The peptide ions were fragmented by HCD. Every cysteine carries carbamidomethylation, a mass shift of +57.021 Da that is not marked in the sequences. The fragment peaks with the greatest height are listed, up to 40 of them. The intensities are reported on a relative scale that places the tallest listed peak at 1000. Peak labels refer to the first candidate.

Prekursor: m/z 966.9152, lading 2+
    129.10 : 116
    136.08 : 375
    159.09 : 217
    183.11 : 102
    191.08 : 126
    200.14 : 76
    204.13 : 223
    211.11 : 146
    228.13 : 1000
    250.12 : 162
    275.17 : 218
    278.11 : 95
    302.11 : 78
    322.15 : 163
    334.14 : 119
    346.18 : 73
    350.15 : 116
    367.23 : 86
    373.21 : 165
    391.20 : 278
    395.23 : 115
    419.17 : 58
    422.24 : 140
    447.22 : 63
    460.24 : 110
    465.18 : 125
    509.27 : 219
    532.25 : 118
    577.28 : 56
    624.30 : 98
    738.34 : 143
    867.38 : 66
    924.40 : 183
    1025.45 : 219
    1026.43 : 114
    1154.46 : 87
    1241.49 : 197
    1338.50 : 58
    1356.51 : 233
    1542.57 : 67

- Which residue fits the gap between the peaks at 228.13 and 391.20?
  With a residue mass of 163.06, tyrosine (Y) matches the gap of 163.07.

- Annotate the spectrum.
  129.10 y1-H2O, 136.08 imm. Y, 159.09 imm. W, 200.14 a2, 204.13 y2, 211.11 b2-NH3, 228.13 b2, 250.12 internal NY-CO, 275.17 y3, 278.11 internal NY, 302.11 internal WD, 322.15 internal YW-CO, 350.15 internal YW, 391.20 b3, 422.24 y4, 465.18 internal YWD, 509.27 y5, 577.28 b4, 624.30 y6, 738.34 y7, 867.38 y8, 924.40 y9, 1025.45 y10

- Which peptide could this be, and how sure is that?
  INYWDSETGENDSFAGK
ID confidence: firm, 99%

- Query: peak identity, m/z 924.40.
  What appears at m/z 924.40 is y9, namely the last 9 residues (GENDSFAGK), charge 1+.

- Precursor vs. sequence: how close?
  Error in ppm: -0.8 (calculated m/z 966.9160).